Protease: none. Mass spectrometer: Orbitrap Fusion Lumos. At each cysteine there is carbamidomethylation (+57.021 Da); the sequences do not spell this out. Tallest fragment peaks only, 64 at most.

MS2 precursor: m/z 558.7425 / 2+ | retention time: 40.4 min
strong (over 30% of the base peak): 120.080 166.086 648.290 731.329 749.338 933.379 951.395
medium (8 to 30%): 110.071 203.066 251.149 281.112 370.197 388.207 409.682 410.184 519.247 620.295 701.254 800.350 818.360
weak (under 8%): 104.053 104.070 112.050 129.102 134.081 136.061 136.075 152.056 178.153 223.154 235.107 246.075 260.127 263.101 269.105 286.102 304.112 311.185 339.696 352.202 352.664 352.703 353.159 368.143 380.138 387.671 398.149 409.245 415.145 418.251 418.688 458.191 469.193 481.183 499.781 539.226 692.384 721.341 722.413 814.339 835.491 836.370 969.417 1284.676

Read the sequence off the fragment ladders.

The precursor, m/z 558.7425 with charge state 2+, has neutral mass 1115.470 Da.

We read the y series from the C-terminus, starting from water plus a proton (19.018):
y1 166.086: +147.068 = F
y2 281.112: +115.026 = D
y3 368.143: +87.031 = S
y4 469.193: +101.050 = T
Subtract the last y ion from the whole peptide (MH+): 647.28 = a gap, not read here

Start at 1.007 (a proton) and follow the b series from the N-terminus:
b2 251.149: +250.142 = a gap consistent with H + L/I
b3 388.207: +137.058 = H
b4 519.247: +131.040 = M
b5 648.290: +129.043 = E
b6 749.338: +101.048 = T
b7 836.370: +87.032 = S
b8 951.395: +115.025 = D
Going from the last b ion to the whole peptide (MH+ minus water): 147.07 = F

From these steps alone: [gap 250.142]HMETSDF.

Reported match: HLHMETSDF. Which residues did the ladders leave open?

250.142 = HL (calculated 250.143)
Calculated mass 1115.471 Da; observed 1115.470 Da.

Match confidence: near certain, 99%
Fragment annotation: 951.395 [b8]; 648.290 [b5]; 933.379 [b8-18]; 166.086 [y1]; 731.329 [b6-18]; 749.338 [b6]; 120.080 [imm. F]; 281.112 [y2]; 370.197 [b3-18]; 388.207 [b3]; 620.295 [a5]; 251.149 [b2]; 818.360 [b7-18]; 519.247 [b4]; 409.682 [b7-18^2]; 110.071 [imm. H]; 203.066 [internal SD]; 836.370 [b7]; 418.688 [b7^2]; 269.105 [internal HM]; 398.149 [internal HME]; 286.102 [internal TSD-18]; 304.112 [internal TSD]; 263.101 [y2-18]; 104.053 [imm. M]; 223.154 [a2]; 380.138 [internal HME-18]; 368.143 [y3]; 260.127 [b4^2]; 469.193 [y4]; 721.341 [a6]